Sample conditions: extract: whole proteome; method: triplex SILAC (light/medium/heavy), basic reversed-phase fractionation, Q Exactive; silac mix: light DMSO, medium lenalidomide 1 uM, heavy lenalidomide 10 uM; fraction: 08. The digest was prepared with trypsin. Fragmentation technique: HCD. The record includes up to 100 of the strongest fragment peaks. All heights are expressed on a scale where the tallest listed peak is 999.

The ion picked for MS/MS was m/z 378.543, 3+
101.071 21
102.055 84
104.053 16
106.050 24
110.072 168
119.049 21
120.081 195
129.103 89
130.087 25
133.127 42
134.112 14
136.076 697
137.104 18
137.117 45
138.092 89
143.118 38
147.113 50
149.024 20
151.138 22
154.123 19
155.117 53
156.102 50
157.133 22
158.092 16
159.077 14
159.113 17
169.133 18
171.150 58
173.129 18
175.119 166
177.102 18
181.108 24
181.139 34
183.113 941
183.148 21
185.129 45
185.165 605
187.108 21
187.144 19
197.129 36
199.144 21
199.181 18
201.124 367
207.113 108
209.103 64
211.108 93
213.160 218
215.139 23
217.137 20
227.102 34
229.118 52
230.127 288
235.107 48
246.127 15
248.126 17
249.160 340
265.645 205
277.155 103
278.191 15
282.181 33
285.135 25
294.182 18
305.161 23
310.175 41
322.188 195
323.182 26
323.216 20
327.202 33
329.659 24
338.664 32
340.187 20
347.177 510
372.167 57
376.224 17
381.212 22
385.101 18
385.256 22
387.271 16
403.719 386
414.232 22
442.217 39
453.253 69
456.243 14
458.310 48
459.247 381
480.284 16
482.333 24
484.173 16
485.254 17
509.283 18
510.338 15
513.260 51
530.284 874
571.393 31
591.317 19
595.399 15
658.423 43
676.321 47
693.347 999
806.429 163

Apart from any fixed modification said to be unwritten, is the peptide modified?
Nope.

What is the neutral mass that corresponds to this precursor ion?
Take the m/z, subtract 1.00728, multiply what remains by 3, and you get 1132.607 Da.

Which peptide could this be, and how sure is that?
- EVVLYAHFR: 99%

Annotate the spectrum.
175.119: y1
322.188: y2
459.247: y3
230.127: y3++
530.284: y4
265.645: y4++
693.347: y5
347.177: y5++
806.429: y6
403.719: y6++
453.253: y7++
229.118: b2
158.092: y1-NH3
305.161: y2-NH3
442.217: y3-NH3
513.260: y4-NH3
676.321: y5-NH3
338.664: y5-NH3++
211.108: b2-H2O
310.175: b3-H2O
102.055: a1
201.124: a2
171.150: internal-VV-CO
181.108: internal-AH-CO
185.165: internal-VL-CO
199.144: internal-VV
207.113: internal-YA-CO
209.103: internal-AH
213.160: internal-VL
235.107: internal-YA
249.160: internal-LY-CO
277.155: internal-LY
285.135: internal-HF
372.167: internal-YAH
376.224: internal-VLY
485.254: internal-LYAH
110.072: imm. H
120.081: imm. F
136.076: imm. Y